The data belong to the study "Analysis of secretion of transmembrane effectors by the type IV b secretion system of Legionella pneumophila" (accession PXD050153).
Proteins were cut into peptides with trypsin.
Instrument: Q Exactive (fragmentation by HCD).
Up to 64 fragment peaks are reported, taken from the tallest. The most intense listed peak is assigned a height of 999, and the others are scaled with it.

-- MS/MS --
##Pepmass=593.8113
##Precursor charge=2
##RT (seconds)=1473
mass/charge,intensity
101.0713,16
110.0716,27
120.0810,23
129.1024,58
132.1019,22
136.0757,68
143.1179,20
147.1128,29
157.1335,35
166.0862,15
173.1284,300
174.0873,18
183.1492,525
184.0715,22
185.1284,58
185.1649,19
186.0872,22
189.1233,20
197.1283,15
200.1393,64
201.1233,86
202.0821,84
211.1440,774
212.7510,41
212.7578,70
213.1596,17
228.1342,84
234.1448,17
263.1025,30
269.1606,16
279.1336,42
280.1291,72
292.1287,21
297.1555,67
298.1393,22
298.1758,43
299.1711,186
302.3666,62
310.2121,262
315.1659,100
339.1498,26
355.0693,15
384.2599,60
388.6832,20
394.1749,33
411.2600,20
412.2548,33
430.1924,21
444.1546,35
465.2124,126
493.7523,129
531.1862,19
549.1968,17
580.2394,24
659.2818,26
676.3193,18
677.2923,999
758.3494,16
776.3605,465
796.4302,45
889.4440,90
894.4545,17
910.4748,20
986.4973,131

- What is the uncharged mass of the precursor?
  1185.608 Da, which is the difference m/z − 1.00728 multiplied by 2.

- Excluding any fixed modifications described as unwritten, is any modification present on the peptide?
  Yes. Present: carbamidomethylation on C9.

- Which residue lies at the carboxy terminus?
  K (lysine).

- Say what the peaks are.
  147.1128: y1 | 234.1448: y2 | 394.1749: y3 | 465.2124: y4 | 580.2394: y5 | 677.2923: y6 | 339.1498: y6++ | 776.3605: y7 | 388.6832: y7++ | 889.4440: y8 | 986.4973: y9 | 493.7523: y9++ | 201.1233: b2 | 298.1758: b3 | 411.2600: b4 | 129.1024: y1-H2O | 659.2818: y6-H2O | 758.3494: y7-H2O | 173.1284: a2 | 183.1492: int LP-CO | 185.1649: int IV-CO | 197.1283: int VP | 211.1440: int LP | 213.1596: int IV | 310.2121: int PIV | 444.1546: int PDAC(cam) | 531.1862: int PDAC(cam)S

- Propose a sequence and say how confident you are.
  SLPIVPDAC(cam)SK (very strong, 99%)

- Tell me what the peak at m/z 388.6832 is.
  m/z 388.6832, ion y7++, the last 7 residues (VPDACSK), charge 2+.

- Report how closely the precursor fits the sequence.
  Expected m/z 593.8105; deviation +1.4 ppm.